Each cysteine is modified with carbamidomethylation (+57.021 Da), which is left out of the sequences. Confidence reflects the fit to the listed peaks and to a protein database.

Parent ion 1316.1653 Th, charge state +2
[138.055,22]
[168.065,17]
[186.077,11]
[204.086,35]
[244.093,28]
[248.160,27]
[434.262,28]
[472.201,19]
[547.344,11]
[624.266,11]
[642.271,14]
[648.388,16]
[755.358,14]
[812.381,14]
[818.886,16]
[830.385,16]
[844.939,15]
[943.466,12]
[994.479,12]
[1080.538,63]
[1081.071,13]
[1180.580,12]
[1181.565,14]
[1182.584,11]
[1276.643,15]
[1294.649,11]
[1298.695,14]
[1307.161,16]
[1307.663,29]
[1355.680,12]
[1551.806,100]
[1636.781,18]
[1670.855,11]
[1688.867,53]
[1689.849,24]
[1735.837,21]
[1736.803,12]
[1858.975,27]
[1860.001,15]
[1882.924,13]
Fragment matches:
244.093 b2
248.160 y2
434.262 y4
472.201 b4
547.344 y5
642.271 b6-H2O
648.388 y6
755.358 b7-H2O
812.381 b8-H2O
818.886 b15(2+)
830.385 b8
844.939 y15(2+)
943.466 b9
1080.538 b10
1276.643 b12
1307.161 precursor-H2O(2+)
1307.663 precursor-NH3(2+)
1355.680 y12
1551.806 y14
1636.781 b15
1670.855 y15-H2O
1688.867 y15
1735.837 b16
1858.975 y17
1882.924 b17
Candidates: {"DQLDSTIGIHPVCAEVFTTLSVTK": "99%"}
Modifications: only the fixed ones; Calculated monoisotopic mass: 2630.3262 Da; Precursor mass error: -3.8 ppm; Backbone bonds with an ion: 14 of 23; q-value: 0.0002; Source protein: Thioredoxin reductase 1, cytoplasmic (TXNRD1, O62768)

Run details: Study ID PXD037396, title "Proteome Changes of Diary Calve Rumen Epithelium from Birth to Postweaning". This one is from Bos taurus. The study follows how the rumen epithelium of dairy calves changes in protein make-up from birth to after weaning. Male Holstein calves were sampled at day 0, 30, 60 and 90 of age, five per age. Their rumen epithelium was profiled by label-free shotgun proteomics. Conditions of this sample: strain: Holstein; material: rumen epithelium. The protein sample was treated with trypsin for digestion. The measurements used Q Exactive HF as the mass spectrometer and HCD for fragmentation.